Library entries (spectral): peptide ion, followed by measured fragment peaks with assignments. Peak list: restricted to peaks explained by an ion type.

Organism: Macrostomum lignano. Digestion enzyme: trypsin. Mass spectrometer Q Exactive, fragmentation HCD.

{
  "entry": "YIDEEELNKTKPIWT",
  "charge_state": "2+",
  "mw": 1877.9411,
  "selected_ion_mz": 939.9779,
  "peak_list": {"136.0759": [81, "imm. Y"], "159.0918": [25, "imm. W"], "183.1493": [23, "int PI-28"], "211.1444": [19, "int PI"], "217.0821": [8, "int DE-28"], "229.1182": [4, "int ID"], "230.1498": [4, "int KT"], "241.0819": [5, "int EE-18"], "243.1460": [9, "int NK"], "245.0771": [22, "int DE"], "249.1599": [100, "a2"], "259.0921": [7, "int EE"], "277.1549": [22, "b2"], "288.1337": [5, "y2-18"], "300.1707": [4, "int IW"], "306.1447": [38, "y2"], "344.1924": [4, "int NKT"], "356.1082": [5, "int DEE-18"], "358.1598": [4, "int IDE"], "358.2447": [4, "int KTK"], "374.1190": [18, "int DEE"], "388.1335": [5, "int EEE"], "392.1815": [21, "b3"], "397.2235": [14, "int PIW"], "472.2866": [5, "int NKTK"], "487.2014": [4, "int IDEE"], "503.1625": [11, "int DEEE"], "516.2823": [21, "y4"], "521.2236": [6, "b4"], "644.3759": [8, "y5"], "650.2660": [4, "b5"], "745.4235": [5, "y6"], "779.3128": [7, "b6"], "873.5153": [7, "y7"], "892.3948": [5, "b7"], "987.5596": [7, "y8"], "1100.6447": [4, "y9"], "1235.5881": [8, "b10"], "1363.6649": [6, "b11"], "1602.7859": [5, "y13"]}
}
Estimated probability: 99%

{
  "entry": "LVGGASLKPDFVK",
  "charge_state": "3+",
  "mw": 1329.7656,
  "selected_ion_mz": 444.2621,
  "peak_list": {"120.0812": [38, "imm. F"], "129.1025": [88, "y1-18"], "130.0865": [49, "y1-17"], "147.1129": [51, "y1"], "185.1651": [100, "a2"], "186.0875": [11, "int GGA"], "213.1601": [10, "b2"], "214.1188": [9, "int VGG"], "229.1548": [17, "y2-17"], "242.1858": [8, "a3"], "246.1813": [12, "y2"], "273.1193": [11, "int GGAS"], "341.1812": [6, "int KPD"], "358.2082": [6, "y6-18(2+)"], "360.1554": [27, "int PDF"], "393.2490": [13, "y3"], "459.2244": [11, "int PDFV"], "559.8136": [12, "y11(2+)"], "587.3176": [8, "y5-18"], "605.3307": [32, "y5"], "733.4199": [8, "y6"], "933.5393": [5, "y8"]}
}
Estimated probability: 99%